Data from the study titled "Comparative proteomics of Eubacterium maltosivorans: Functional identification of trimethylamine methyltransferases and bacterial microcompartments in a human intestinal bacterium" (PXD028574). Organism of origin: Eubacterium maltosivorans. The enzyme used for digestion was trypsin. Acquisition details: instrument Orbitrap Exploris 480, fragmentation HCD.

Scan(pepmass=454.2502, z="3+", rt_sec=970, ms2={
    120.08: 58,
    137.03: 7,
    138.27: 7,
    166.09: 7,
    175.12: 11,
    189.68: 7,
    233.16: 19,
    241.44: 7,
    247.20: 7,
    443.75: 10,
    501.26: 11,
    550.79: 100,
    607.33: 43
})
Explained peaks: 175.12 y(1) +R; 443.75 y(8)^2+; 501.26 y(9)^2+ +D; 550.79 y(10)^2+ +V; 607.33 y(11)^2+ +L; 233.16 a(2); 120.08 imm. F
Shortlist: {"FLVDRDGNVVAR": "90%"}
PTMs: none; Theoretical neutral mass: 1359.7259 Da; Precursor error: +2.1 ppm; Intensity explained: 85%; Cleavages seen: 5 of 11; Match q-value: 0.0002; From protein: Glutathione peroxidase (CPZ25_017440, A0A4P9CBL7); Protein positions: 153-164; Measured neutral mass: 1359.729 Da; Order taken from the database: R5-A11